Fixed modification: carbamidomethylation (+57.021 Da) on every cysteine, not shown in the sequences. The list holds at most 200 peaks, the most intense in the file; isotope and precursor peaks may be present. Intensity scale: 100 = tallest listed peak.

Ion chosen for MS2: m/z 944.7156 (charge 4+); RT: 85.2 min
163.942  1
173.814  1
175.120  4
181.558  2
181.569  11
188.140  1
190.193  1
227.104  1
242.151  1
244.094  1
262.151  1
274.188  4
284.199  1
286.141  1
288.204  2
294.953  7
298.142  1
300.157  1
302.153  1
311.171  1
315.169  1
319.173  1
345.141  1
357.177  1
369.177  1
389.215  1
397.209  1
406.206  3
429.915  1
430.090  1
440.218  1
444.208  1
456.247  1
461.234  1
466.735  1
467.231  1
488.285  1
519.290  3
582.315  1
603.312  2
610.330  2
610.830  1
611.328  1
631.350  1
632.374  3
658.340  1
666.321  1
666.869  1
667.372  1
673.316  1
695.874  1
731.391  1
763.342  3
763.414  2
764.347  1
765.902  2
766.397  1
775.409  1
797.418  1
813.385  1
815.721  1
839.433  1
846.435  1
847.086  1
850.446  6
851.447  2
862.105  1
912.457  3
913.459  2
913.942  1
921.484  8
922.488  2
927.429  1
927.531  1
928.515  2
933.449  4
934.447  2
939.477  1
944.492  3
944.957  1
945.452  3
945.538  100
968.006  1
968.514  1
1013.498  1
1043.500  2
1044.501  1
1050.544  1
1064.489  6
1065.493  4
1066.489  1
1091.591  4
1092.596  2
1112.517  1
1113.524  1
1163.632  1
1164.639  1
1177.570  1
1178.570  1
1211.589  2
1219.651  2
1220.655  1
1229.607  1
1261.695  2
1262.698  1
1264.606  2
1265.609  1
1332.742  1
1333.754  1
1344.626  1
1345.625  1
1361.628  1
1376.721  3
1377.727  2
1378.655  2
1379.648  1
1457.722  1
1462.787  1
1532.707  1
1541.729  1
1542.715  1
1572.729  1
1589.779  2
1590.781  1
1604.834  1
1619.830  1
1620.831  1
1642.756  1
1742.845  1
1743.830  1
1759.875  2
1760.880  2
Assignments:
| m/z | ion |
|---|---|
| 175.12 | y1 |
| 274.19 | y2 |
| 389.22 | y3 |
| 488.29 | y4 |
| 603.31 | y5 |
| 302.15 | y5 2+ |
| 763.34 | y6 |
| 933.45 | y7 |
| 467.23 | y7 2+ |
| 1064.49 | y8 |
| 1177.57 | y9 |
| 1264.61 | y10 |
| 1378.66 | y11 |
| 1541.73 | y12 |
| 1642.76 | y13 |
| 298.14 | b3 |
| 369.18 | b4 |
| 1219.65 | b12 |
| 610.33 | b12 2+ |
| 1332.74 | b13 |
| 666.87 | b13 2+ |
| 731.39 | b14 2+ |
| 1619.83 | b16 |
| 1361.63 | y11-NH3 |
| 927.43 | y15-H2O 2+ |
| 466.74 | b9-H2O 2+ |
| 765.90 | b15-H2O 2+ |
| 1742.85 | b32-H2O 2+ |
| 242.15 | internal AGI |
| 284.20 | internal LGL |
| 286.14 | internal GID |
| 300.16 | internal GLE |
| 315.17 | internal NSI |
| 345.14 | internal DQT |
| 357.18 | internal IDQ |
| 610.83 | b12 2+ M+1 |
| 611.33 | b12 2+ M+2 |
| 667.37 | b13 2+ M+1 |
| 764.35 | y6 M+1 |
| 934.45 | y7 M+1 |
| 1065.49 | y8 M+1 |
| 1066.49 | y8 M+2 |
| 1178.57 | y9 M+1 |
| 1220.66 | b12 M+1 |
| 1265.61 | y10 M+1 |
| 1333.75 | b13 M+1 |
| 1379.65 | y11 M+1 |
| 1620.83 | b16 M+1 |
Best match: APEALFHPSVLGLESAGIDQTTYNSIMK(ac)CDVDVR, 0.99
Mods: acetylation on K28
Theoretical neutral mass: 3774.8233 Da
Error: +2.6 ppm
Share of listed intensity explained: 23%
Cleavages seen: 19 of 33
Observed mass: 3774.833 Da
Order taken from the database: A1-E3, L5-G12, S15-A16, G17-T21

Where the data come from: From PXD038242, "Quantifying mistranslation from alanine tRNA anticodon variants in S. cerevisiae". Species sampled: Saccharomyces cerevisiae. Experimental condition: material: cells; medium: medium lacking leucine and uracil. The enzyme used for digestion was trypsin. Fragmentation: HCD; instrument: Orbitrap Eclipse.